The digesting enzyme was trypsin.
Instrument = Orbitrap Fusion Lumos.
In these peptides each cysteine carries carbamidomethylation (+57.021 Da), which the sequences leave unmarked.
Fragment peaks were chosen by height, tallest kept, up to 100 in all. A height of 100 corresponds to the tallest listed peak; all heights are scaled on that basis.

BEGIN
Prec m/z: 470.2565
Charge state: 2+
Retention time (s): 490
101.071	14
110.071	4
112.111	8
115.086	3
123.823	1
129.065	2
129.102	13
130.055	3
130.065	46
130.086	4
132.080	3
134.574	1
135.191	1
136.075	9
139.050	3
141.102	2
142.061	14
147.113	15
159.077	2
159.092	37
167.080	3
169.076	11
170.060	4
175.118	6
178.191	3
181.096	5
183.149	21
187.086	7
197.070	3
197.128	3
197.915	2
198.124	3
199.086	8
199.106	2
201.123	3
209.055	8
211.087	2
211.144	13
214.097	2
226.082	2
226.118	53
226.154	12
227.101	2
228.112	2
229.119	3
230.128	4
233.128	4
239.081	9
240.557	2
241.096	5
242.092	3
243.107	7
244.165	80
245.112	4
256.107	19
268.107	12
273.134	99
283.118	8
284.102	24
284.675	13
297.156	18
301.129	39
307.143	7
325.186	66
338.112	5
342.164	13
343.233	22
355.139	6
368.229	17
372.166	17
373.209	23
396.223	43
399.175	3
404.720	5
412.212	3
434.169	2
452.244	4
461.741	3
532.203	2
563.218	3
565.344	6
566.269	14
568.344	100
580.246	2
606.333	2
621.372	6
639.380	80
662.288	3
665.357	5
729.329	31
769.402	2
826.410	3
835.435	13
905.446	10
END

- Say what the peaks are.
  - 147.113: y1 +K
- 244.165: y2 +P
- 343.233: y3 +V
- 568.344: y5 +PQ
- 284.675: y5^2
- 639.380: y6 +A
- 301.129: b2 +NW
- 372.166: b3 +A
- 129.102: y1-18
- 130.086: y1-17
- 226.154: y2-18
- 404.720: y7-17^2
- 283.118: b2-18
- 284.102: b2-17
- 355.139: b3-17
- 580.246: b5-17
- 273.134: a2
- 461.741: parent-17^2
- 197.128: int VP
- 198.124: int PQ-28
- 226.118: int PQ
- 297.156: int APQ
- 325.186: int PQV
- 396.223: int APQV
- 101.071: Imm-Q
- 159.092: Imm-W

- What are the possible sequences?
  1) NWAPQVPK: strong

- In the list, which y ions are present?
  y1, y2, y3, y5 and y6.

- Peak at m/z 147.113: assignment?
  The peak at m/z 147.113 is assigned to y1, which represents the last residue (K), charge 1+.

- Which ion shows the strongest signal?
  The peak at m/z 568.344 is assigned to y5, which represents the last 5 residues (PQVPK), charge 1+.